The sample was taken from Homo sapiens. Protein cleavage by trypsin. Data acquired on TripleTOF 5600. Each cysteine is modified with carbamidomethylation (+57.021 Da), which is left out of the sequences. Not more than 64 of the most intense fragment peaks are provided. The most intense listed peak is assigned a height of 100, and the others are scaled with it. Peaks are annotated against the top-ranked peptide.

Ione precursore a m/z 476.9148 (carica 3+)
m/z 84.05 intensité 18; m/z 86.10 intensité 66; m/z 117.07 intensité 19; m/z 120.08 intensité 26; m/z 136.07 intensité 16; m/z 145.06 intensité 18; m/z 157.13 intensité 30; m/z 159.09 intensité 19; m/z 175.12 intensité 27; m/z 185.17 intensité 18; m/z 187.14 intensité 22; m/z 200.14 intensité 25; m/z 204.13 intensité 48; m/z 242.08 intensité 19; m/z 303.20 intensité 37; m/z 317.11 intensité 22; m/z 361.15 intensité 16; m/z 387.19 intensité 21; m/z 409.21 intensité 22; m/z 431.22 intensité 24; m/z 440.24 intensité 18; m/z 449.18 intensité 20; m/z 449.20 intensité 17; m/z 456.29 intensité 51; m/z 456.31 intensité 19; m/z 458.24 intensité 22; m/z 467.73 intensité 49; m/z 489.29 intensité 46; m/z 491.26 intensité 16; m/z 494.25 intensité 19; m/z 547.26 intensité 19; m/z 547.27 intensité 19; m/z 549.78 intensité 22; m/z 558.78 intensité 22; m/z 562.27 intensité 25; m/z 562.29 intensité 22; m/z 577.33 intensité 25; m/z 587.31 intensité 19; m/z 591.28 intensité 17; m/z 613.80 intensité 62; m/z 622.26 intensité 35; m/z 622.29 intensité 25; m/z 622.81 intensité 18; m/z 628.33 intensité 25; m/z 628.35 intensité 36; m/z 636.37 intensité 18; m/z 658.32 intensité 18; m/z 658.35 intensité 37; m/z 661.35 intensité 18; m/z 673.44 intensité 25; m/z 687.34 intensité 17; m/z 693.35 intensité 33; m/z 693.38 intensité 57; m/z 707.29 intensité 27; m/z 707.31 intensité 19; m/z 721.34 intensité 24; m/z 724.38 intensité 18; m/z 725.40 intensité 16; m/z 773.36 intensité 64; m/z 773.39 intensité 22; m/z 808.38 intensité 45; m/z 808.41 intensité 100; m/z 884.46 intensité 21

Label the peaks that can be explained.
y1 +R 175.12 | y3 +HQ 440.24 | y4 +F 587.31 | y5 +A 658.35 | y6 +D 773.36 | y6^2 387.19 | y8^2 +TI 494.25 | y9^2 +E 558.78 | y10^2 +Q 622.81 | y9-H2O^2 549.78 | y10-H2O^2 613.80 | a2 157.13 | Imm-E-H2O 84.05 | Imm-L/I 86.10 | Imm-F 120.08

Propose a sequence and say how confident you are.
ALQETIDAFHQR - highly likely

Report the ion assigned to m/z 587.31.
m/z 587.31 is due to y4, that is, the last 4 residues (FHQR), charge 1+.